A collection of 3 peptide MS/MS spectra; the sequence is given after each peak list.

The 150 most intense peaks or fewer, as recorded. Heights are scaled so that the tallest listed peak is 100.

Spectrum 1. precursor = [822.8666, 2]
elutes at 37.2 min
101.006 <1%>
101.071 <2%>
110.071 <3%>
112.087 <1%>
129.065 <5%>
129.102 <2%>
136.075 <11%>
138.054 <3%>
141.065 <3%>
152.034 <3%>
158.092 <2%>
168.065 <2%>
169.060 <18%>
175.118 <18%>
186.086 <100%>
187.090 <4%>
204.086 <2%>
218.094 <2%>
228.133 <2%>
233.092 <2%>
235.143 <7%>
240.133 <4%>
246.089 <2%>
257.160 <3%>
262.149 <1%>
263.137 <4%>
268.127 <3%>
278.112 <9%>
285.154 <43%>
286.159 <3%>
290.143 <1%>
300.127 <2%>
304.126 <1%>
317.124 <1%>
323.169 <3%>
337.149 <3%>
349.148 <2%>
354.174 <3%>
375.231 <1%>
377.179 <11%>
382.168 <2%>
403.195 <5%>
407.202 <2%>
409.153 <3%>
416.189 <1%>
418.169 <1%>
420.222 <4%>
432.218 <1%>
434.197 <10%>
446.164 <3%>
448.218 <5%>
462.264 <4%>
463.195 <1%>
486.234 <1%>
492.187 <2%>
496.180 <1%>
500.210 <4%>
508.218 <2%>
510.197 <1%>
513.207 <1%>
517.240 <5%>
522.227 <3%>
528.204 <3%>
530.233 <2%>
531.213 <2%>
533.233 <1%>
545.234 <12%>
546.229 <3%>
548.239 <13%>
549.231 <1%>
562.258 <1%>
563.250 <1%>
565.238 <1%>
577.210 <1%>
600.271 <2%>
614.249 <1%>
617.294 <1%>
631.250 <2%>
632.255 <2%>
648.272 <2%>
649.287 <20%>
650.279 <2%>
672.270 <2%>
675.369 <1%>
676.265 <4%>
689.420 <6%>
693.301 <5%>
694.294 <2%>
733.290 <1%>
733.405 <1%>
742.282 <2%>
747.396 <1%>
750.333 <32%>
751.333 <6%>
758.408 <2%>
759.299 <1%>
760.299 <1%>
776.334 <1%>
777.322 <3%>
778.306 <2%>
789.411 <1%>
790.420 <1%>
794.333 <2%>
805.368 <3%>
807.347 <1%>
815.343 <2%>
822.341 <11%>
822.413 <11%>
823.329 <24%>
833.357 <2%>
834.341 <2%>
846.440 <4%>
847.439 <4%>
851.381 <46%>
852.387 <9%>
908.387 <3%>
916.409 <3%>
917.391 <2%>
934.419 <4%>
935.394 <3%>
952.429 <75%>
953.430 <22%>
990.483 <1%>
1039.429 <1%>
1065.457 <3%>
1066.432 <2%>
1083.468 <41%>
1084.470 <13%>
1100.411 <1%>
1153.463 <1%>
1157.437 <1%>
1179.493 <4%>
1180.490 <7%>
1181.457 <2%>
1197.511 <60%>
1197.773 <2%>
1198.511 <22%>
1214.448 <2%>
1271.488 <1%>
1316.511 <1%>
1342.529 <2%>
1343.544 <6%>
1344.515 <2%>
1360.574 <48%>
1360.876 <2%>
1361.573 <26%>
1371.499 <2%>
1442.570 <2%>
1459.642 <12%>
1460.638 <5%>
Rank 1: GQVYNMTTTTNGSDR, very high, 99%
Precursor mass error: -1.4 ppm | Backbone bonds with an ion: 13 of 14 | Order not shown by the fragments: G1-Q2
Assignments:
ion	m/z
imm Q	101.071
imm R-NH3	112.087
imm Y	136.075
a2+	158.092
b2-NH3+	169.060
y1+	175.118
b2+	186.086
b2+ M+1	187.090
internal-NM-CO	218.094
internal-QV	228.133
internal-MT	233.092
internal-VY-CO	235.143
internal-NM	246.089
a3+	257.160
internal-VY	263.137
b3-NH3+	268.127
internal-YN	278.112
b3+	285.154
b3+ M+1	286.159
y2+	290.143
y3+	377.179
internal-YNM	409.153
y4-H2O+	416.189
a4+	420.222
y4+	434.197
b4+	448.218
internal-VYNM	508.218
internal-YNMT	510.197
y5-H2O+	530.233
y5-NH3+	531.213
y10-H2O++	533.233
b5-NH3+	545.234
y5+	548.239
b5+	562.258
y6+	649.287
b6+	693.301
y7+	750.333
y7+ M+1	751.333
b7-H2O+	776.334
b7-NH3+	777.322
y8+	851.381
y8+ M+1	852.387
y9-H2O+	934.419
y9-NH3+	935.394
y9+	952.429
y9+ M+1	953.430
y10-H2O+	1065.457
y10-NH3+	1066.432
y10+	1083.468
y10+ M+1	1084.470
y11-H2O+	1179.493
y11-NH3+	1180.490
y11+	1197.511
y11+ M+1	1198.511
y12-NH3+	1343.544
y12+	1360.574
y12+ M+1	1361.573
y13+	1459.642
y13+ M+1	1460.638

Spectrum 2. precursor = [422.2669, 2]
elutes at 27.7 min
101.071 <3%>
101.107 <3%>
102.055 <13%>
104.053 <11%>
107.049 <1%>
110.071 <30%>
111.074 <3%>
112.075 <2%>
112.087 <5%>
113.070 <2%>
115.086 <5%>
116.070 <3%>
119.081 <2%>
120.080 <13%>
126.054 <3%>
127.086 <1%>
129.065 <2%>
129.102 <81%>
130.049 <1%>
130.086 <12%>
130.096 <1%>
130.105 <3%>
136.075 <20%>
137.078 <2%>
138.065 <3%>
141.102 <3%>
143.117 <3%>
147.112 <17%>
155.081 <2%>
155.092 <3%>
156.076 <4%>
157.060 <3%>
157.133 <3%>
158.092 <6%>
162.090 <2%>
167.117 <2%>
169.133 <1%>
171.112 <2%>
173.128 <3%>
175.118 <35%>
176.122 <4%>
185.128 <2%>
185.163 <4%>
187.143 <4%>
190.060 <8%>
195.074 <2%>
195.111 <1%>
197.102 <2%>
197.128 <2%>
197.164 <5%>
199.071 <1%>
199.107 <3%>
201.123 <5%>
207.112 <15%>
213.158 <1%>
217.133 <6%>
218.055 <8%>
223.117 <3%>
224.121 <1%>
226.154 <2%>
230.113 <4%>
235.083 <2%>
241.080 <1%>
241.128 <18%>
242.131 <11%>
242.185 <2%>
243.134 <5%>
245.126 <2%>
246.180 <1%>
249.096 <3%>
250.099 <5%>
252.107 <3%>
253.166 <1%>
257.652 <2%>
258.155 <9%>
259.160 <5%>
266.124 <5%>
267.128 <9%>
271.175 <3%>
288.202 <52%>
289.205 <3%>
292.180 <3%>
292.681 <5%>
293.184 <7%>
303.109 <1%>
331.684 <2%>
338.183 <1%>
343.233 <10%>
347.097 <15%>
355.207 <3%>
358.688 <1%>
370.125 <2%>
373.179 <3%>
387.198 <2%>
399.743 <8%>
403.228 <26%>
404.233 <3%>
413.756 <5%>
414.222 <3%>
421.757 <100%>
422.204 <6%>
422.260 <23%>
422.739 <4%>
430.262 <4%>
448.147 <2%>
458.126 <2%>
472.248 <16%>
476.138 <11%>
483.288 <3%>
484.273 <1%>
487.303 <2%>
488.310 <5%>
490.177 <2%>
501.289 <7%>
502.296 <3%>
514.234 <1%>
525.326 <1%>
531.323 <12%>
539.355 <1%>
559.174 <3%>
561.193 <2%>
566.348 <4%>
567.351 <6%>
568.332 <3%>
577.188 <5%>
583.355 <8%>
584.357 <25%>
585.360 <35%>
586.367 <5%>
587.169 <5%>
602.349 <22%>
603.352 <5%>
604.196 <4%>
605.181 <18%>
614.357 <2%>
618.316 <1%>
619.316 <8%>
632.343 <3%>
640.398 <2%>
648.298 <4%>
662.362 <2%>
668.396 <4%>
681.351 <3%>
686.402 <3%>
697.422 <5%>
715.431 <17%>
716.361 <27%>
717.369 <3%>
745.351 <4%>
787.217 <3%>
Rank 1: KLTASPVK, high, 90%
Precursor mass error: -3.9 ppm | Backbone bonds with an ion: 6 of 7 | Order not shown by the fragments: S5-P6
Assignments:
ion	m/z
a1+	101.107
y1-H2O+	129.102
y1-NH3+	130.086
y1+	147.112
b2+	242.185
y2+	246.180
b3+	343.233
precursor-NH3++	413.756
y4+	430.262
b5-H2O+	483.288
b5-NH3+	484.273
y6+	602.349
y6+ M+1	603.352
b7+	697.422
y7+	715.431

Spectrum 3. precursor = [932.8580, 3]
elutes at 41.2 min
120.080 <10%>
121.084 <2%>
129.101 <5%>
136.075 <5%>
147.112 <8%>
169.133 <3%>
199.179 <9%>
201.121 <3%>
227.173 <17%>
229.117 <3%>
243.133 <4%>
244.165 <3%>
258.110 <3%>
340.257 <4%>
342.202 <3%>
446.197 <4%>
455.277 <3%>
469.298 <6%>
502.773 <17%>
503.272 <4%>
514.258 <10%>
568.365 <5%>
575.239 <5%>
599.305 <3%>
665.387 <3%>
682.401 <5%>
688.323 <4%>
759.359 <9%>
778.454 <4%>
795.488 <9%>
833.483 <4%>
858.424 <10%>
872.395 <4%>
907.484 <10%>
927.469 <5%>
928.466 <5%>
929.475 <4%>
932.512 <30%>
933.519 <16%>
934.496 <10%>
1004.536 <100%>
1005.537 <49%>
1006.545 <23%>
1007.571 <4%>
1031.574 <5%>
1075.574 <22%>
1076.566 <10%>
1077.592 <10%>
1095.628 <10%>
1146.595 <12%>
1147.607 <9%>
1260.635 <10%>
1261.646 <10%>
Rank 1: LLLEVNLGATAIGTGLNAAPGYQELAVK, high, 90%
Precursor mass error: +3.2 ppm | Backbone bonds with an ion: 13 of 27 | Order not shown by the fragments: G8-A11, I12-L16, G21-V27
Assignments:
ion	m/z
y1-H2O+	129.101
imm Y	136.075
y1+	147.112
a2+	199.179
internal-EV-CO	201.121
b2+	227.173
internal-EV	229.117
internal-LE	243.133
b3+	340.257
internal-LEV	342.202
internal-PGYQ	446.197
b4+	469.298
y9++	502.773
y9++ M+1	503.272
b5+	568.365
internal-PGYQE	575.239
b6-NH3+	665.387
b6+	682.401
internal-PGYQEL	688.323
b7-NH3+	778.454
b7+	795.488
y8+	907.484
y9+	1004.536
y9+ M+1	1005.537
y9+ M+2	1006.545
b10-NH3+	1007.571
y10+	1075.574
b11+	1095.628
y11+	1146.595
y11+ M+1	1147.607
y12+	1260.635
y12+ M+1	1261.646

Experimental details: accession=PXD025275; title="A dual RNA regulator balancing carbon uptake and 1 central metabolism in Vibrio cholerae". Taxon: Vibrio cholerae O1 biovar El Tor str. N16961. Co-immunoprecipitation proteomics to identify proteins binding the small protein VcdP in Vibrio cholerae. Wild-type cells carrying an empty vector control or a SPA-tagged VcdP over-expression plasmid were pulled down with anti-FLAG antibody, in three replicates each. Recorded for this sample: material: cell lysate immunoprecipitate; genotype: wild type with SPA-tagged vcdP over-expression plasmid; treatment: anti-FLAG pull-down; medium: LB; time: mid-log phase. Peptides were produced with trypsin as the protease. Setup: Q Exactive Plus, HCD.